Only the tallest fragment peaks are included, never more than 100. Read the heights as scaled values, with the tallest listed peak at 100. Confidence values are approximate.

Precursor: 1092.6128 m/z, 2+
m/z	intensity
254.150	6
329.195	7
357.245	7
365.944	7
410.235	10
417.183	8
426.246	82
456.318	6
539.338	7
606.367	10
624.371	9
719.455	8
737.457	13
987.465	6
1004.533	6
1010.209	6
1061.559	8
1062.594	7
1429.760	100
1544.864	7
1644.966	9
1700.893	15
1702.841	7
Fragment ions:
* 329.20 = y3
* 426.25 = y4
* 539.34 = y5
* 1061.56 = y9
* 1429.76 = y13
* 1700.89 = y16
* 624.37 = b7-H2O
* 737.46 = b8-H2O
Assignment: LTLGVGTLPLSANFNFIPPGR
Confidence: 90%
Modifications: none; Formula: C102H162N26O27; Calculated monoisotopic mass: 2183.2103 Da; Error: +0.4 ppm; Share of listed intensity explained: 69%; Order taken from the database: L1-V5, G6-L8, P9-A12, N13-F16, P19-R21

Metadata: Sample species: Mus musculus. Digestion of the proteins employed trypsin. Recorded with HCD fragmentation (instrument: Orbitrap Exploris 480).